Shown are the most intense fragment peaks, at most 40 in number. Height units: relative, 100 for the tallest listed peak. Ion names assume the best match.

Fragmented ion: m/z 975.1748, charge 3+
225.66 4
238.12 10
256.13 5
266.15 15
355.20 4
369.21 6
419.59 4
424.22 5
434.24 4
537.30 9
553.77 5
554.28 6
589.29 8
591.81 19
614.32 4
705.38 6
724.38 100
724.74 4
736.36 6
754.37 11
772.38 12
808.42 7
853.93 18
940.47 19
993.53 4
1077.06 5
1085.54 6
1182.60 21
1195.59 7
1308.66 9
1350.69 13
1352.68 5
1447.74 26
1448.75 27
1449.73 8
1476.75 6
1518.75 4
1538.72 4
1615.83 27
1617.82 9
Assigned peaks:
1085.54  y9
1182.60  y10 +P
591.81  y10(2+)
1350.69  y12 +PA
1447.74  y13 +P
724.38  y13(2+)
1615.83  y15 +PA
808.42  y15(2+)
355.20  b4
614.32  b7 +STA
772.38  b9 +SA
940.47  b11 +PA
1195.59  b14 +PSA
1308.66  b15 +L
1476.75  b17 +PA
424.22  b5-18
754.37  b9-18
238.12  SAP-18 internal
256.13  SAP internal
266.15  PAP internal
369.21  PSAL internal
434.24  PAPPA internal
537.30  PAPSAL internal
1448.75  y13 13C
First choice: SPLGSTASAPAPSALPAPPAPPVFHGMLER [0.90]
Modifications: none; Elemental formula: C132H207N35O38S; Monoisotopic mass: 2922.5062 Da; Error: -1.2 ppm; Matched intensity: 79%; From protein: Histone-lysine N-methyltransferase SETDB1 (SETDB1, Q15047); Precursor neutral mass: 2922.503 Da

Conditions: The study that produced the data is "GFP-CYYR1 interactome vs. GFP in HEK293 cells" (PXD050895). The sample was obtained from Homo sapiens. Sample conditions: strain: HEK293; material: cell lysate; extract: GFP-Trap affinity pull-down. Protease: trypsin. Mass spectrometer: Q Exactive HF-X. Fragmentation method: HCD.